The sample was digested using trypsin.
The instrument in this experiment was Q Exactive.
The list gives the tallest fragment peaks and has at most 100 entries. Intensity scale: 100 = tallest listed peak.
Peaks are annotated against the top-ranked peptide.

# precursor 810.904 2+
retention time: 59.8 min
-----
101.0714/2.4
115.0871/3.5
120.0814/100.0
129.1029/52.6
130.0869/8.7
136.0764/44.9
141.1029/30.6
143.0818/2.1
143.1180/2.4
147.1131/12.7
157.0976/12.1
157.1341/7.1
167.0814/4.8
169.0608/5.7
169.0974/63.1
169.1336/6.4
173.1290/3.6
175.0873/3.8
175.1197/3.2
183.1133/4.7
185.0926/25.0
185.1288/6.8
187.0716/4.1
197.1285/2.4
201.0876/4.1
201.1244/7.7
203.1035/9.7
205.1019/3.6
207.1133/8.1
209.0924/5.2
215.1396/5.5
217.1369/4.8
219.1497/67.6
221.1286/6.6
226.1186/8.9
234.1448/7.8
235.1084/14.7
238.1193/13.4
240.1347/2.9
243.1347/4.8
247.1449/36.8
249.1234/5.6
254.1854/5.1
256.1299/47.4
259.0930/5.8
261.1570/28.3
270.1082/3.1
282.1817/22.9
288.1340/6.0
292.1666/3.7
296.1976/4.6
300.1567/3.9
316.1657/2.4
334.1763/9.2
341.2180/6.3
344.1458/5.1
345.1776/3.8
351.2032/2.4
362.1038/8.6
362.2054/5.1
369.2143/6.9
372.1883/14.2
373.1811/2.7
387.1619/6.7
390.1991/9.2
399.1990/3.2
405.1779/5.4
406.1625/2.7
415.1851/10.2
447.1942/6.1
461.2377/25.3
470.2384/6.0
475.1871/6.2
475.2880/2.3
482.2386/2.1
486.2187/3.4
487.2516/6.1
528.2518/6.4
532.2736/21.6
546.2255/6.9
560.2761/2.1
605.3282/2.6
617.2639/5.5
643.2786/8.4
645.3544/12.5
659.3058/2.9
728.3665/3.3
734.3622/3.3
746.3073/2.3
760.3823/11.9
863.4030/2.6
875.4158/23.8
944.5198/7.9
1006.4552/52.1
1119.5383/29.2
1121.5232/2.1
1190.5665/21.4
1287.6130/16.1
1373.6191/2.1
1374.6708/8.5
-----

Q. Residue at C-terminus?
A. K = lysine.

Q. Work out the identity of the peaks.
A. {"147.11": "y1 +K", "261.16": "y2 +N", "390.20": "y3 +E", "461.24": "y4 +A", "532.27": "y5 +A", "645.35": "y6 +L", "760.38": "y7 +D", "875.42": "y8 +D", "1006.46": "y9 +M", "1119.54": "y10 +I", "560.28": "y10++", "1190.57": "y11 +A", "1287.61": "y12 +P", "1374.67": "y13 +S", "247.14": "b2 +VF", "334.18": "b3 +S", "129.10": "y1-H2O", "130.09": "y1-NH3", "372.19": "y3-H2O", "316.17": "b3-H2O", "219.15": "a2", "115.09": "internal AA-CO", "141.10": "internal PA-CO", "143.08": "internal AA", "157.10": "internal SP-CO", "157.13": "internal AI-CO", "167.08": "internal SP-H2O", "169.10": "internal PA", "185.09": "internal SP", "185.13": "internal AI", "201.09": "internal AE", "207.11": "internal FS-CO", "235.11": "internal FS", "238.12": "internal SPA-H2O", "256.13": "internal SPA", "282.18": "internal PAI", "300.16": "internal DLA", "344.15": "internal DDL", "362.10": "internal MDD", "369.21": "internal SPAI", "415.19": "internal DDLA", "475.19": "internal IMDD", "528.25": "internal PAIMD", "643.28": "internal PAIMDD", "120.08": "imm. F"}

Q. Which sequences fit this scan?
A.
1) VFSPAIMDDLAAENK (0.99)

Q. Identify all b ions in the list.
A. b2 and b3.

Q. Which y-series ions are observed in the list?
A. y1, y2, y3, y4, y5, y6, y7, y8, y9, y10, y11, y12 and y13.

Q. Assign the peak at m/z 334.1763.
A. m/z 334.1763 is labelled b3, which refers to the first 3 residues (VFS), charge 1+.